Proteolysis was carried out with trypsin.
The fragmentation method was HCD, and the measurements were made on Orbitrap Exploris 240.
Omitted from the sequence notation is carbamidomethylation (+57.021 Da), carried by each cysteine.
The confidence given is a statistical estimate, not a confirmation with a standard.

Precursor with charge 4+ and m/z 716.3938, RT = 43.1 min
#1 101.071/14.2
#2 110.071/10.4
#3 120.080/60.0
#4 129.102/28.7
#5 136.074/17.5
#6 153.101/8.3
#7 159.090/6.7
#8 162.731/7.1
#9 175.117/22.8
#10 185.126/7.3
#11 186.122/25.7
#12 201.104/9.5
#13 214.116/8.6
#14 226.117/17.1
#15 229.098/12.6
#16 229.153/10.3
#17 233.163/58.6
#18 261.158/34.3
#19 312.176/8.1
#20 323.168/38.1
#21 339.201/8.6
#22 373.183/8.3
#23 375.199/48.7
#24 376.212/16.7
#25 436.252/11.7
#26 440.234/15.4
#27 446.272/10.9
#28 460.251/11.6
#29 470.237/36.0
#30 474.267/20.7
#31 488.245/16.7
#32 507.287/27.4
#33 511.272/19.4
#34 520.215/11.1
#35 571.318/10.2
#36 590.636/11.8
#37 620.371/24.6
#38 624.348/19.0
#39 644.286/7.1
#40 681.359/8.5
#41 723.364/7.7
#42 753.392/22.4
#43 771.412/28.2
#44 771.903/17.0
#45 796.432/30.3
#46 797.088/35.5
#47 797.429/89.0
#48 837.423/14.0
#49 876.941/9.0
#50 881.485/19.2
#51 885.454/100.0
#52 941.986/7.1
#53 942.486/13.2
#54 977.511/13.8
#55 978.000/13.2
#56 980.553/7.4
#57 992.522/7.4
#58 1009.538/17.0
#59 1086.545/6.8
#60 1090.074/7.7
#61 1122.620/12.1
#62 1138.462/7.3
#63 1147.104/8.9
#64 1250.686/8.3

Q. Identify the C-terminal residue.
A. R, that is, arginine.

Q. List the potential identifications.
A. FINVPPQIALPMYQQLQKELAGAHR [99%]

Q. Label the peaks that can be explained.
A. {"Q immonium": 101.071, "H immonium": 110.071, "F immonium": 120.080, "Y immonium": 136.074, "y1": 175.117, "int. IA": 185.126, "int. NV-CO": 186.122, "int. PM-CO": 201.104, "int. NV": 214.116, "int. PQ": 226.117, "int. PM": 229.098, "a2": 233.163, "b2": 261.158, "y2": 312.176, "int. PPQ": 323.168, "int. PQI": 339.201, "b3": 375.199, "int. PPQI": 436.252, "y4": 440.234, "a4": 446.272, "y12³⁺": 460.251, "b4": 474.267, "int. PPQIA": 507.287, "y5": 511.272, "int. PMYQ": 520.215, "b5": 571.318, "y15³⁺": 590.636, "int. PPQIAL": 620.371, "y6": 624.348, "y12-NH3²⁺": 681.359, "y7": 753.392, "y13²⁺": 771.412, "b7": 796.432, "y21³⁺": 797.088, "y21³⁺+i": 797.429, "y15-NH3²⁺": 876.941, "y8": 881.485, "y15²⁺": 885.454, "y16²⁺": 941.986, "y16²⁺+i": 942.486, "y17²⁺": 977.511, "b9": 980.553, "y9-NH3": 992.522, "y9": 1009.538, "y10": 1122.620, "y11": 1250.686}

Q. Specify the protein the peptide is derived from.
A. BRCA2 and CDKN1A-interacting protein (BCCIP, Q9P287), residues 184 to 208.

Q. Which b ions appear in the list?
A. b2, b3, b4, b5, b7 and b9.

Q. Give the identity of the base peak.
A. m/z 885.454, ion y15²⁺, the last 15 residues (PMYQQLQKELAGAHR), charge 2+.